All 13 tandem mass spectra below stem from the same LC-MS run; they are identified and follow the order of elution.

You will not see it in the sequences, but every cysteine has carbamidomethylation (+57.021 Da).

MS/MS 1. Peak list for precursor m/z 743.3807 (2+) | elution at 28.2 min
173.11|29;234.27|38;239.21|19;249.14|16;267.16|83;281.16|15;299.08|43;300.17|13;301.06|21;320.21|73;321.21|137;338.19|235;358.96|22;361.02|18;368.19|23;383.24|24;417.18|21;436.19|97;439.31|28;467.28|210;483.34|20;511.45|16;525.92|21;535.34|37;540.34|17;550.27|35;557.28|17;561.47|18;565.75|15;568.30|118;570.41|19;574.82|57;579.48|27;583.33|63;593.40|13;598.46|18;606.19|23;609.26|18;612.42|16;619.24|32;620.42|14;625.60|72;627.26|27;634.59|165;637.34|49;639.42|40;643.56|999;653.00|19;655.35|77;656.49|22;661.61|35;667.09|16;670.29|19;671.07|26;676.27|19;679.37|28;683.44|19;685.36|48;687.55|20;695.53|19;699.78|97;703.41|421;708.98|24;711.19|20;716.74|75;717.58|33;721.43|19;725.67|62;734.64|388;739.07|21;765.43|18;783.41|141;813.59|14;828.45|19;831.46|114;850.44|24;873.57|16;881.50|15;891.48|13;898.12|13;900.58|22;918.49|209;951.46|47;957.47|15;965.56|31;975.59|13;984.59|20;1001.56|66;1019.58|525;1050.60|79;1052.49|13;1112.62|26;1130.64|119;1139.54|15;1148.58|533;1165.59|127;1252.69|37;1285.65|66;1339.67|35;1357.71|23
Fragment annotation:
| m/z | ion |
|---|---|
| 643.56 | y12 2+ |
| 1148.58 | y11 |
| 1019.58 | y10 |
| 703.41 | y7 |
| 734.64 | parent-H2O 2+ |
| 338.19 | b3 |
| 467.28 | b4 |
| 918.49 | y9 |
| 634.59 | y12-H2O 2+ |
| 783.41 | b7 |
| 321.21 | y3 |
| 1165.59 | b11 |
| 1130.64 | y11-H2O |
| 568.30 | b5 |
| 831.46 | y8 |
| 436.19 | y4 |
| 699.78 | y13 2+ |
| 1050.60 | b10 |
| 655.35 | b6 |
| 320.21 | b3-H2O |
| 1001.56 | y10-H2O |
| 1285.65 | y12 |
| 637.34 | b6-H2O |
| 685.36 | y7-H2O |
| 951.46 | b9 |
| 234.27 | y2 |
| 1252.69 | b12 |
| 535.34 | y5 |
| 550.27 | b5-H2O |
| 1339.67 | b13 |
| 173.11 | a2 |
| 439.31 | a4 |
| 627.26 | a6 |
| 606.19 | y6 |
| 900.58 | y9-H2O |
| 656.49 | b6 13C |
Best candidate: SLHETSKPAVDSSK, firm, 99%
Source protein: Ankyrin-3 isoform X1 (ANK3, A0ABM5G0R0) | Location: 4283-4296 | Neutral mass: 1484.747 Da

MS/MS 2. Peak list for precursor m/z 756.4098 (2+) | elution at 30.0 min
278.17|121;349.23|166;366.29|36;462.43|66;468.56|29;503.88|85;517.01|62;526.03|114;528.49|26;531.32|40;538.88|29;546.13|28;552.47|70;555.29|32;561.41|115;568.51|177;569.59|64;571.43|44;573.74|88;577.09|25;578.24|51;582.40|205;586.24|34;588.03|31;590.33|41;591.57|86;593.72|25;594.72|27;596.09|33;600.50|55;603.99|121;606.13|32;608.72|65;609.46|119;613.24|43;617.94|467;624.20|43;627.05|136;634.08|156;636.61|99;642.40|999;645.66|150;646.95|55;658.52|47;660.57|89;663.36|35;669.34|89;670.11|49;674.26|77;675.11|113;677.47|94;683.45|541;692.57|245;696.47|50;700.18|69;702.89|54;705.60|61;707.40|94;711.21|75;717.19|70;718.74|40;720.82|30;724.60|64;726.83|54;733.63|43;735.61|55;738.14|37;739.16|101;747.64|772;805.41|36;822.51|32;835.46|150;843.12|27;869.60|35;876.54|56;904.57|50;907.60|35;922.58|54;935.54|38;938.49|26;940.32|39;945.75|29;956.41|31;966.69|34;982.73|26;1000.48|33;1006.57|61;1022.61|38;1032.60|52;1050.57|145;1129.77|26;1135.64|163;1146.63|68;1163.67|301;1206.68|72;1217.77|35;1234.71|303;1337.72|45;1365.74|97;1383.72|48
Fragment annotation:
| m/z | ion |
|---|---|
| 642.40 | y11 2+ |
| 747.64 | parent-H2O 2+ |
| 683.45 | b12 2+ |
| 617.94 | b11 2+ |
| 1234.71 | b11 |
| 1163.67 | b10 |
| 582.40 | b10 2+ |
| 349.23 | y3 |
| 1135.64 | a10 |
| 835.46 | b7 |
| 1050.57 | b9 |
| 278.17 | y2 |
| 526.03 | b9 2+ |
| 1365.74 | b12 |
| 677.47 | y6 |
| 707.40 | b6 |
| 1206.68 | a11 |
| 876.54 | y8 |
| 922.58 | b8 |
| 904.57 | b8-H2O |
| 1337.72 | a12 |
| 590.33 | y5 |
| 1022.61 | a9 |
| 805.41 | y7 |
| 366.29 | b3 |
| 1217.77 | b11-NH3 |
Best candidate: LDHNRAKSQIAMK, firm, 99%
Source protein: Malate dehydrogenase (MDH1, A0A6J0UFW8) | Location: 158-170 | Neutral mass: 1510.805 Da

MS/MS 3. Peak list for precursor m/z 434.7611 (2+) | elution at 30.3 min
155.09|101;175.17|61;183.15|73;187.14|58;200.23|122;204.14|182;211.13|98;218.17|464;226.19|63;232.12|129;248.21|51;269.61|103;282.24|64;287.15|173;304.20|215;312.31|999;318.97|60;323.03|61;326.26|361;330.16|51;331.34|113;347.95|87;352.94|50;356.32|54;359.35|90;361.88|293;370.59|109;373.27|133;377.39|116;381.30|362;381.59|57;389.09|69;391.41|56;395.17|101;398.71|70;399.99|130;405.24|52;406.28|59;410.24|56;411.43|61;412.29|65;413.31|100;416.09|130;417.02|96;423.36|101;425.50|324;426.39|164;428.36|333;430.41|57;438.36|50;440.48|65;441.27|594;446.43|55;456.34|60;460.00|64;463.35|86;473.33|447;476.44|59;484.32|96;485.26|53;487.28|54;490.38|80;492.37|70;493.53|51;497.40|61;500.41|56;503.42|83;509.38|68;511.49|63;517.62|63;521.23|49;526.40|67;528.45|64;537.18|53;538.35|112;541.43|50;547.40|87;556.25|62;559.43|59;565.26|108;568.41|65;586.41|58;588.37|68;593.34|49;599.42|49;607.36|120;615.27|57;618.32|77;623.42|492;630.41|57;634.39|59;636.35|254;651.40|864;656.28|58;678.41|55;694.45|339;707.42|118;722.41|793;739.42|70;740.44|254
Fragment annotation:
| m/z | ion |
|---|---|
| 651.40 | b5 |
| 722.41 | b6 |
| 441.27 | b3 |
| 218.17 | y2 |
| 326.26 | b5 2+ |
| 428.36 | y4 |
| 425.50 | parent-H2O 2+ |
| 304.20 | b2 |
| 287.15 | b2-NH3 |
| 200.23 | y2-H2O |
| 331.34 | y3 |
| 538.35 | b4 |
| 565.26 | y5 |
| 413.31 | a3 |
| 634.39 | b5-NH3 |
| 521.23 | b4-NH3 |
Best candidate: FRHPLAK, good, 95%
Source protein: Beta-enolase (ENO3, A0ABM5EJR9) | Location: 428-434 | Neutral mass: 867.508 Da

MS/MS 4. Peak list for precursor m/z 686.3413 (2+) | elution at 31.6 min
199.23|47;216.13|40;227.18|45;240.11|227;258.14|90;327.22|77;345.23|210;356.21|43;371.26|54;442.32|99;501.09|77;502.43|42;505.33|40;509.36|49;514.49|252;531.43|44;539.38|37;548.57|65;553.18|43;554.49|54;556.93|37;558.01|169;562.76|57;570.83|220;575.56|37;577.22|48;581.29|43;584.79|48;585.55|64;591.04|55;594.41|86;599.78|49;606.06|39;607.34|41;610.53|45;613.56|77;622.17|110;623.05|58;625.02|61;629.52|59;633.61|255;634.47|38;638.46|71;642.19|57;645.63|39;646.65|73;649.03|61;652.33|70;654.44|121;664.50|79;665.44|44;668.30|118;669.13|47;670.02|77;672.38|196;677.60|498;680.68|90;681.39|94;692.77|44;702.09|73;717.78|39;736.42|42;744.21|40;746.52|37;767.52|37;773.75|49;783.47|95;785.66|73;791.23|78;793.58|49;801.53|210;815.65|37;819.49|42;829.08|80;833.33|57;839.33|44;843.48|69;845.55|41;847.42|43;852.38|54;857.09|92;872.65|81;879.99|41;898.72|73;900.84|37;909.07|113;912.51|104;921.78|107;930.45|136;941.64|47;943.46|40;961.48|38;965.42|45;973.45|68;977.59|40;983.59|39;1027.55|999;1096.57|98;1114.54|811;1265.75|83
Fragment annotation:
| m/z | ion |
|---|---|
| 1027.55 | y9 |
| 1114.54 | y10 |
| 677.60 | parent-H2O 2+ |
| 514.49 | y9 2+ |
| 240.11 | b2-H2O |
| 801.53 | y7 |
| 345.23 | b3 |
| 672.38 | y6 |
| 558.01 | y10 2+ |
| 930.45 | y8 or b8 |
| 654.44 | y6-H2O |
| 622.17 | y11 2+ |
| 912.51 | y8-H2O or b8-H2O |
| 442.32 | y4 or b4 |
| 1096.57 | y10-H2O |
| 783.47 | y7-H2O or b7-H2O |
| 258.14 | b2 |
| 327.22 | b3-H2O |
| 973.45 | a9 |
| 371.26 | y3 |
Best candidate: EKSPEETEAPVR, firm, 99%
Source protein: Tensin-1 isoform X1 (TNS1, A0A6J0UJ78) | Location: 1105-1116 | Neutral mass: 1370.668 Da

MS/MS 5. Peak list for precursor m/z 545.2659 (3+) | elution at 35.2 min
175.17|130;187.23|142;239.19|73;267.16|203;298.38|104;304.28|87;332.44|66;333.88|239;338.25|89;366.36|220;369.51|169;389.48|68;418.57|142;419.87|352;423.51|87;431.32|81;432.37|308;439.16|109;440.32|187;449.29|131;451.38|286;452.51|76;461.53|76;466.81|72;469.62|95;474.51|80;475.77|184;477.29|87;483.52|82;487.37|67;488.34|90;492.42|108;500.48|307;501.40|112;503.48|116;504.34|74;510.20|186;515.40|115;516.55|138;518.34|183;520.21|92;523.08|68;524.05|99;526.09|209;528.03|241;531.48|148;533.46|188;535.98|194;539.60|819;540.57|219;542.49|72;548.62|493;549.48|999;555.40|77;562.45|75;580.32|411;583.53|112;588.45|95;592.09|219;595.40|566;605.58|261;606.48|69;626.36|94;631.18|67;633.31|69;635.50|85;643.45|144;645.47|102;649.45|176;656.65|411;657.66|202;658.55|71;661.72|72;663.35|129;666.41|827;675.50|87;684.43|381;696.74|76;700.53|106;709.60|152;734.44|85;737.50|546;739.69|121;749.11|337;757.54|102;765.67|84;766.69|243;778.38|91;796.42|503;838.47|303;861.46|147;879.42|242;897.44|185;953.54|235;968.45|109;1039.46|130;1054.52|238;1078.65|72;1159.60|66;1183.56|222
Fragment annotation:
| m/z | ion |
|---|---|
| 666.41 | y5 |
| 539.60 | parent-H2O 3+ |
| 595.40 | y4 |
| 737.50 | y6 |
| 796.42 | b7 |
| 580.32 | b5 |
| 684.43 | y12 2+ |
| 419.87 | y7 2+ |
| 749.11 | y13 2+ |
| 432.37 | y3 |
| 838.47 | y7 |
| 451.38 | b4 |
| 879.42 | b8-H2O |
| 528.03 | y9 2+ |
| 333.88 | y5 2+ |
| 1054.52 | y9 |
| 953.54 | y8 |
| 1183.56 | y10 |
| 267.16 | b2 |
| 897.44 | b8 |
| 475.77 | b9-H2O 2+ |
| 369.51 | y6 2+ |
| 449.29 | b8 2+ |
| 1039.46 | b10 |
| 175.17 | y1 |
| 663.35 | b6-H2O |
| 968.45 | b9 |
| 298.38 | y4 2+ |
| 520.21 | b10 2+ |
| 778.38 | b7-H2O |
| 338.25 | b3 |
| 304.28 | y2 |
| 477.29 | y8 2+ |
| 452.51 | b4 13C |
| 562.45 | b5-H2O |
| 239.19 | a2 |
Best candidate: HEAIETDTAAYKER, firm, 99%
Source protein: Spectrin beta chain (SPTB, A0ABM5F7S3) | Location: 464-477 | Neutral mass: 1632.776 Da

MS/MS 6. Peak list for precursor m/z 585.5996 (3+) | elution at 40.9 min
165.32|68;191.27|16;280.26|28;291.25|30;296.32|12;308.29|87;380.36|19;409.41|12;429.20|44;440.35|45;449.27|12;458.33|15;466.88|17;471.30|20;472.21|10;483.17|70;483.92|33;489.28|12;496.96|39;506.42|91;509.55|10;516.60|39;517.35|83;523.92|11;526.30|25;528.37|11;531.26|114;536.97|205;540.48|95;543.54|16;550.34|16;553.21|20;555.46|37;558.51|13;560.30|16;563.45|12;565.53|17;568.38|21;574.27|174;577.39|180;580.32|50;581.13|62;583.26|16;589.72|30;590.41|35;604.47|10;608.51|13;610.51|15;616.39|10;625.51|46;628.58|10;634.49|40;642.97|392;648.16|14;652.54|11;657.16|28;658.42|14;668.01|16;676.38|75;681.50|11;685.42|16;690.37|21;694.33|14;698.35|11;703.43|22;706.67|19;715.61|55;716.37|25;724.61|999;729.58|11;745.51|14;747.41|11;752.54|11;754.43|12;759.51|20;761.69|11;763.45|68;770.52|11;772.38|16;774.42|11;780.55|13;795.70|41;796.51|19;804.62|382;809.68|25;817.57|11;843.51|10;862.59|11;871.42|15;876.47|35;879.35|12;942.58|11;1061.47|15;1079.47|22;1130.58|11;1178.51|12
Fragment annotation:
| m/z | ion |
|---|---|
| 724.61 | y12 2+ |
| 642.97 | y11 2+ |
| 804.62 | y13 2+ |
| 536.97 | y13 3+ |
| 577.39 | y5 |
| 574.27 | y10 2+ |
| 531.26 | b8-H2O 2+ or y13-NH3 3+ |
| 540.48 | b8 2+ |
| 506.42 | y4 |
| 308.29 | b2 |
| 676.38 | y6 |
| 763.45 | y7 |
| 715.61 | y12-H2O 2+ |
| 625.51 | b10 2+ |
| 440.35 | b6 2+ |
| 429.20 | y11 3+ |
| 496.96 | b7 2+ |
| 876.47 | y8 |
| 280.26 | a2 |
| 1079.47 | b8 |
Best candidate: FCYHDRLSVAGNCR, firm, 99%
Source protein: NADH-ubiquinone oxidoreductase 75 kDa subunit, mitochondrial (NDUFS1, A0ABM5EMY0) | Location: 64-77 | Neutral mass: 1753.777 Da

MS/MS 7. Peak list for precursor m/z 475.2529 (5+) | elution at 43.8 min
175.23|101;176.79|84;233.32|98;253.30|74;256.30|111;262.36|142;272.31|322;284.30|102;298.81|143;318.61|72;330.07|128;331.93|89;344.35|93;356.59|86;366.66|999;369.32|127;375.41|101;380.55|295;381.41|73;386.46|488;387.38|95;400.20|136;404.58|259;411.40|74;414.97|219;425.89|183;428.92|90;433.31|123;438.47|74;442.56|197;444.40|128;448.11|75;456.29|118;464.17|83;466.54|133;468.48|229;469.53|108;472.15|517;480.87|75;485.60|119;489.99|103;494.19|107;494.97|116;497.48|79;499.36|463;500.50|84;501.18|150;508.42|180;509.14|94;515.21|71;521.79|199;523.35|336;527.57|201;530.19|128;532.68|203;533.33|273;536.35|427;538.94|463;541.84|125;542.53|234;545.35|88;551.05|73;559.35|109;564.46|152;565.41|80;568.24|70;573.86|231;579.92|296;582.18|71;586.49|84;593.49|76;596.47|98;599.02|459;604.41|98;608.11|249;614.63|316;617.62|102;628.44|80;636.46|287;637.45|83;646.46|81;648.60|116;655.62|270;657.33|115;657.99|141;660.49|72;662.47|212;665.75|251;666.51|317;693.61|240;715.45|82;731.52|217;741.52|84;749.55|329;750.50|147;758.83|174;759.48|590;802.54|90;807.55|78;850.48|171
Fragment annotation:
| m/z | ion |
|---|---|
| 386.46 | y3 |
| 538.94 | y14 3+ |
| 499.36 | b4 |
| 599.02 | b10-H2O 2+ |
| 523.35 | y4 |
| 749.55 | y6 |
| 272.31 | y2 |
| 579.92 | y10 2+ or b15 3+ |
| 636.46 | y5 |
| 608.11 | b10 2+ |
| 693.61 | b12 2+ |
| 731.52 | y6-H2O or a6 |
| 750.50 | y6 13C |
| 298.81 | b5 2+ |
| 369.32 | y3-NH3 |
| 175.23 | y1 |
| 596.47 | b5 |
| 387.38 | y3 13C |
| 500.50 | b4 13C |
| 741.52 | b6-H2O |
| 807.55 | y14 2+ |
| 253.30 | b2-NH3 |
Best candidate: IRTKPYPWGDGNHTLLHNPR, firm, 99%
Source protein: Cytochrome c oxidase subunit 6A2, mitochondrial (COX6A2, A0A6J0UQL2) | Location: 77-96 | Neutral mass: 2371.228 Da

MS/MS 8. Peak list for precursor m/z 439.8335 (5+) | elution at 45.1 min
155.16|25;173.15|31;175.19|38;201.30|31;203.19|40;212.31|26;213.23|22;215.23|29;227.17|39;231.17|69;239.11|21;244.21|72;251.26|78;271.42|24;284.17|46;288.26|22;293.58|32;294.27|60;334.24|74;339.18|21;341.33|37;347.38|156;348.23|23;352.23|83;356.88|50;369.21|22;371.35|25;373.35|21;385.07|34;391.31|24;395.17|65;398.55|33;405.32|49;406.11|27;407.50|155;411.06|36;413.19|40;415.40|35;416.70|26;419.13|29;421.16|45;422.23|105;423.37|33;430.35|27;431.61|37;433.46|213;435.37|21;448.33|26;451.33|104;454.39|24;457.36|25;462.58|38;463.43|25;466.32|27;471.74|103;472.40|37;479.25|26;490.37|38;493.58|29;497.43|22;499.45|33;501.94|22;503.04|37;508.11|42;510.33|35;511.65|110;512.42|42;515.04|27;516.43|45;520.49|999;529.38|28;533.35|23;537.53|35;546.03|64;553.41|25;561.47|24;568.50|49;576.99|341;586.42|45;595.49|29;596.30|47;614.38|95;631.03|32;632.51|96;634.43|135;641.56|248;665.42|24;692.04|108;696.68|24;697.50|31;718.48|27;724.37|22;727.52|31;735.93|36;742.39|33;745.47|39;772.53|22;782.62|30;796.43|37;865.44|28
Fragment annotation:
| m/z | ion |
|---|---|
| 520.49 | y8 2+ |
| 576.99 | y9 2+ |
| 641.56 | y10 2+ |
| 407.50 | b7 2+ or y6 2+ |
| 692.04 | y11 2+ or b12 2+ |
| 451.33 | b4 |
| 471.74 | y7 2+ |
| 632.51 | y10-H2O 2+ |
| 614.38 | b5 |
| 352.23 | b3 |
| 251.26 | b2 |
| 175.19 | y1 |
Best candidate: LHTVYQATELPETHRMLR, firm, 99%
Source protein: short-chain acyl-CoA dehydrogenase (ACADS, A0ABM5F260) | Location: 42-59 | Neutral mass: 2194.131 Da

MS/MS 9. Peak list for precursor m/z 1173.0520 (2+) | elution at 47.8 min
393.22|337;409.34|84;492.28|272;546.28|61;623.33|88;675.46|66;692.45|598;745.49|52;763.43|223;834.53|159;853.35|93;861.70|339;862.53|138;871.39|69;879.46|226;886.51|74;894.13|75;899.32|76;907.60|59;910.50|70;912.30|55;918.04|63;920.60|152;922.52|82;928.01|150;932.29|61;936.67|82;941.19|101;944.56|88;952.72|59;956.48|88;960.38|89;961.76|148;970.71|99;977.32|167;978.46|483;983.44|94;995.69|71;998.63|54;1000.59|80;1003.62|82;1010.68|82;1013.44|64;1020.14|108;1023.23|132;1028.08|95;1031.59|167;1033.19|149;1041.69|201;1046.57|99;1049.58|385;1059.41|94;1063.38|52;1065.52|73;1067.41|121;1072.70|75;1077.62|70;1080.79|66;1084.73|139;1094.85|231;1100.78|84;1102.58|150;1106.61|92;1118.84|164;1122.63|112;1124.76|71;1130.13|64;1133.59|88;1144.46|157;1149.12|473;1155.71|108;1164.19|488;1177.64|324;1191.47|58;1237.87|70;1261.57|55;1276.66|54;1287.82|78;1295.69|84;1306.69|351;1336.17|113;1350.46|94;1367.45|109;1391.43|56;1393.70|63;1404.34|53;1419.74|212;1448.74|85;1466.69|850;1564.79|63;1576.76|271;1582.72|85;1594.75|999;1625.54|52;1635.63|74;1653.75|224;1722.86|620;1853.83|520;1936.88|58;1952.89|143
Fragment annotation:
| m/z | ion |
|---|---|
| 1594.75 | y15 |
| 1466.69 | y14 |
| 1722.86 | y16 |
| 692.45 | y6 |
| 1853.83 | y17 |
| 1164.19 | parent-H2O 2+ |
| 978.46 | y10 |
| 1049.58 | y11 |
| 1306.69 | y13 |
| 393.22 | b3 |
| 1177.64 | y12 |
| 492.28 | b4 |
| 1576.76 | y15-H2O |
| 879.46 | b7 |
| 1653.75 | b15 |
| 763.43 | y7 |
| 1031.59 | y11-H2O |
| 834.53 | y8 |
| 1952.89 | y18 |
| 1122.63 | y20 2+ |
| 623.33 | b5 |
| 1448.74 | y14-H2O |
| 1582.72 | b14 |
| 409.34 | y3 |
| 1635.63 | b15-H2O |
| 1564.79 | b14-H2O |
| 1936.88 | b18 |
| 745.49 | y7-H2O |
Best candidate: TYQVMKQCEQAGSAAPSVFSR, firm, 99%
Source protein: Musculoskeletal embryonic nuclear protein 1 (LOC110080623, A0ABM5FKC3) | Location: 354-374 | Neutral mass: 2344.089 Da

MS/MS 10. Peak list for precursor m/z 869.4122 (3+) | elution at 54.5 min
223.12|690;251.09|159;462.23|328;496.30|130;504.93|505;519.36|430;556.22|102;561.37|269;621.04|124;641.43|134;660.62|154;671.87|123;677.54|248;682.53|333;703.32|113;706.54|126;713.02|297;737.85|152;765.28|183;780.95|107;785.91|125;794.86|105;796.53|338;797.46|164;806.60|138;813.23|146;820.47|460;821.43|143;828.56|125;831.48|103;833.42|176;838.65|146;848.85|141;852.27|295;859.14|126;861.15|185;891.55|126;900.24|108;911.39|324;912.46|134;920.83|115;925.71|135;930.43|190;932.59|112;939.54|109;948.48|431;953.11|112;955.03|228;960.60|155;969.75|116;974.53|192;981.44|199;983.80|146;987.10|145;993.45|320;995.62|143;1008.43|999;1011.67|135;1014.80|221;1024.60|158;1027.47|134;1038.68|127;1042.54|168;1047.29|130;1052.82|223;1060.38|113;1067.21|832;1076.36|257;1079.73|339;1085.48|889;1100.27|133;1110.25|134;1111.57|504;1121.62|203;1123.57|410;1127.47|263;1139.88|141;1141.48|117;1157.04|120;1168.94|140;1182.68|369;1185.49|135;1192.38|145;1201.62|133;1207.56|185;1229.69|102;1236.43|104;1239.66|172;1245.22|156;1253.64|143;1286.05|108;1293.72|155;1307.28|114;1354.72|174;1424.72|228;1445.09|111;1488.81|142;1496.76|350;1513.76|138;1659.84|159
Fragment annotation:
| m/z | ion |
|---|---|
| 1111.57 | y9 |
| 820.47 | y7 |
| 948.48 | y8 |
| 1123.57 | b10 |
| 1182.68 | y10 |
| 462.23 | y4 |
| 713.02 | b13 2+ |
| 561.37 | y5 |
| 677.54 | b12 2+ |
| 1424.72 | b13 |
| 930.43 | y8-H2O |
| 1024.60 | a9 |
| 821.43 | y7 13C |
| 1253.64 | y11 |
| 1157.04 | b21-H2O 2+ |
| 939.54 | b8 |
Best candidate: ILTINHCSLADDAAYQCVVGEEK, firm, 99%
Source protein: Myosin-binding protein C, cardiac-type (MYBPC3, A0ABM5F9V1) | Location: 435-457 | Neutral mass: 2605.215 Da

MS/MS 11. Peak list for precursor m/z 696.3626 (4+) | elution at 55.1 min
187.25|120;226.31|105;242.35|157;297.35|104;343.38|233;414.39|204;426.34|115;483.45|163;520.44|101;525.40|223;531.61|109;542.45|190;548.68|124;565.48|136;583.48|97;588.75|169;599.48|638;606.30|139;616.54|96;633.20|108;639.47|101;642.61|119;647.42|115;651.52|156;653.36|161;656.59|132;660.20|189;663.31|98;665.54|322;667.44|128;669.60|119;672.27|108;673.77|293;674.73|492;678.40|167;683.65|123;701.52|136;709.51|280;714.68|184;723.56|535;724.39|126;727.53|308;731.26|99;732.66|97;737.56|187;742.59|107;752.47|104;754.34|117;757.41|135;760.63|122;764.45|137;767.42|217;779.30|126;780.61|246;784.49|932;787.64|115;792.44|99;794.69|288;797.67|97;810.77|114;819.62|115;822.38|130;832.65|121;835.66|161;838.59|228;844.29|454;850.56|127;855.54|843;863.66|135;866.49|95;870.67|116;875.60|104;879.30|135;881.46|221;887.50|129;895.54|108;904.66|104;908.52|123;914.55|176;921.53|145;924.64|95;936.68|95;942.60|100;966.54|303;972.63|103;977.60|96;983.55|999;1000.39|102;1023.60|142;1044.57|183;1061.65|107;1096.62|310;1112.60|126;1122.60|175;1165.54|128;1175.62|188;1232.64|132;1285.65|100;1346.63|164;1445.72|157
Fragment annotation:
| m/z | ion |
|---|---|
| 983.55 | y10 |
| 784.49 | y8 |
| 855.54 | y9 |
| 599.48 | y6 |
| 844.29 | b16 2+ |
| 1096.62 | y11 |
| 727.53 | y7 |
| 794.69 | b15 2+ |
| 343.38 | y3 |
| 838.59 | y9-NH3 |
| 525.40 | y5-NH3 |
| 414.39 | y4 |
| 542.45 | y5 |
| 737.56 | b14 2+ |
| 242.35 | b3 |
| 1023.60 | b10 |
| 667.44 | b7 |
| 1000.39 | b19 2+ or y19-H2O 2+ |
| 520.44 | b6-H2O |
| 639.47 | a7 |
Best candidate: AGIPAQEVKEVYMGNVIQAGQGQAPAR, firm, 99%
Source protein: acetyl-CoA C-acetyltransferase (ACAT1, A0A6J0UHU2) | Location: 68-94 | Neutral mass: 2781.421 Da

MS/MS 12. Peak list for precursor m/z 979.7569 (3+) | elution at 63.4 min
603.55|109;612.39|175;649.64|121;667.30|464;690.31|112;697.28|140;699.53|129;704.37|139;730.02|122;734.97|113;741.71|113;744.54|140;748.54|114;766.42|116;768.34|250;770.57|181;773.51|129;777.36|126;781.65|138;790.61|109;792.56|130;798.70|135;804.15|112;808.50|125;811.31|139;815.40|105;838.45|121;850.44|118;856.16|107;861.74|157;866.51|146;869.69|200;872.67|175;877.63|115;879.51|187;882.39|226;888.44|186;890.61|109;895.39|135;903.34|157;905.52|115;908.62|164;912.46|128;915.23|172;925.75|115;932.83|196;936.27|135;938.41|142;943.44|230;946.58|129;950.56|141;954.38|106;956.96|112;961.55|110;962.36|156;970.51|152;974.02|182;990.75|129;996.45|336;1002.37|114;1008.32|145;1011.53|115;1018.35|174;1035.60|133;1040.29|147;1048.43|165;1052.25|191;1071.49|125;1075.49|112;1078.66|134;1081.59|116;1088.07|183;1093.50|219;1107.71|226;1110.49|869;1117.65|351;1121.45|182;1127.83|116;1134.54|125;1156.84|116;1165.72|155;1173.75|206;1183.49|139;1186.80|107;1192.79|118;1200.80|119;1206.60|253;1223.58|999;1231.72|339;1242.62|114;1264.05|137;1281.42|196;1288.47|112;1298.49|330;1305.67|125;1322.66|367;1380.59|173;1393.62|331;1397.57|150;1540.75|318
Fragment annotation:
| m/z | ion |
|---|---|
| 1223.58 | y10 |
| 1110.49 | y9 |
| 667.30 | y5 |
| 1322.66 | y11 |
| 1117.65 | y19 2+ |
| 1231.72 | y21 2+ |
| 996.45 | y8 |
| 1393.62 | y12 |
| 1298.49 | b12 |
| 1540.75 | y13 |
| 1206.60 | y10-NH3 |
| 768.34 | y6 |
| 882.39 | y7 |
| 1093.50 | y9-NH3 |
| 1281.42 | b12-NH3 |
| 1018.35 | b10-H2O |
| 903.34 | b9-H2O |
| 1397.57 | b13 |
| 1183.49 | b11 |
| 699.53 | b13 2+ |
| 808.50 | b15 2+ |
Best candidate: ASEGMNNGCDFDVFAVINNNTPEEHR, firm, 99%
Source protein: Protein-glutamine gamma-glutamyltransferase 2 (TGM2, A0ABM5G4V5) | Location: 477-502 | Neutral mass: 2936.249 Da

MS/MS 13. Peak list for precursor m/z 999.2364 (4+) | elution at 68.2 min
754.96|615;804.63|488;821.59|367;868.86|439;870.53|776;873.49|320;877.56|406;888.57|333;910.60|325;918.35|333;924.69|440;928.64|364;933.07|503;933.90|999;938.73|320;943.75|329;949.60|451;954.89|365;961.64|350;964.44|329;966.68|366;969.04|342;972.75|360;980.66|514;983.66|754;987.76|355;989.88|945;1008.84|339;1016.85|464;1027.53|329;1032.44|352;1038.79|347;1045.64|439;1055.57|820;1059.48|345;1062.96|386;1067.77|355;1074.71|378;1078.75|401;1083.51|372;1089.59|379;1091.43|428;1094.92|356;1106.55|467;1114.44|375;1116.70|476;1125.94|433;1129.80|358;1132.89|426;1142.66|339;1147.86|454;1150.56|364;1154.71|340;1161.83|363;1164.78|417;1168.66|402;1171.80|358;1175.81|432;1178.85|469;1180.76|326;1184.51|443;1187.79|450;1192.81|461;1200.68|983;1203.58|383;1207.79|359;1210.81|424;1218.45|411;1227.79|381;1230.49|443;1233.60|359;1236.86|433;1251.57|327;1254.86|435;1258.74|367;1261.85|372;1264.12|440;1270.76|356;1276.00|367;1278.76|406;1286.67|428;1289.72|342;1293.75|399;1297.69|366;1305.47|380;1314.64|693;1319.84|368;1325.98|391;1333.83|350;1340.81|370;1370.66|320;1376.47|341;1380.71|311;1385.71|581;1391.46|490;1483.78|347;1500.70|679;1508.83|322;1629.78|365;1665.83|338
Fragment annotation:
| m/z | ion |
|---|---|
| 1200.68 | y10 |
| 989.88 | b18 2+ |
| 870.53 | y7 |
| 983.66 | y8 |
| 1314.64 | y11 |
| 1500.70 | y13 |
| 1385.71 | y12 |
| 949.60 | b9 |
| 1305.47 | b24 2+ |
| 1340.81 | b25 2+ |
| 821.59 | b8 |
| 1629.78 | y14 |
| 1129.80 | y20 2+ |
| 1508.83 | b14 |
Best candidate: HVLATLGEKLTESEVEQLMAGQEDANGCINYEAFVK, good, 90%
Source protein: Calglandulin (MYL4, A0A6J0U2I0) | Location: 153-188 | Neutral mass: 3992.916 Da

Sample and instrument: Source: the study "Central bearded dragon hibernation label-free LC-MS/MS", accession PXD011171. The sample derives from Pogona vitticeps. For digestion, trypsin was used. Acquisition instrument: Orbitrap Fusion Lumos. Fragments were measured at unit resolution, so match them within 0.5 m/z.